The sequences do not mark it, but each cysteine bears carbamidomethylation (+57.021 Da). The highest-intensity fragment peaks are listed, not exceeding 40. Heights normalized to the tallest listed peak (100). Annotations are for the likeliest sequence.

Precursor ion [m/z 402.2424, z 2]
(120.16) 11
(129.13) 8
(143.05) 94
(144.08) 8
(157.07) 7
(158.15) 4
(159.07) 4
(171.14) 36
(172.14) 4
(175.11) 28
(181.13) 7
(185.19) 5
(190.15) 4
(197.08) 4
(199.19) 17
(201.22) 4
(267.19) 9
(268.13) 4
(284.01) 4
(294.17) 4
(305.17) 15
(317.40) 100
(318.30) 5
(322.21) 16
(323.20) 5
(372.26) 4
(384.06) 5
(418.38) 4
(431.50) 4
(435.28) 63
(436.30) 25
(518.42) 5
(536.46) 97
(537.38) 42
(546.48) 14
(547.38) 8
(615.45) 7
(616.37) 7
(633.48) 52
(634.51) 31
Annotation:
mz,ion
317.40,y5++
536.46,y4
143.05,a2
435.28,y3
633.48,y5
537.38,y4 isotope
171.14,b2
175.11,y1
436.30,y3 isotope
322.21,y2
305.17,y2-NH3
120.16,Imm-F
616.37,y5-NH3
615.45,y5-H2O
157.07,y1-H2O
518.42,y4-H2O
Interpretation: GLPTIFR, 0.50; else GLPTLFR, 0.50
Leucine and isoleucine cannot be told apart here.
Observed mass: 802.470 Da

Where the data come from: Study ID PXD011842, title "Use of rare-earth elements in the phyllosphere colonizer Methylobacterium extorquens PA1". The sample was obtained from Methylorubrum extorquens PA1. Experimental condition: strain: PA1; material: bacterial cells. The protein sample was treated with trypsin for digestion. Fragmentation was carried out by HCD, with Orbitrap Fusion as the instrument. The fragment scans are low resolution (about ±0.5 m/z).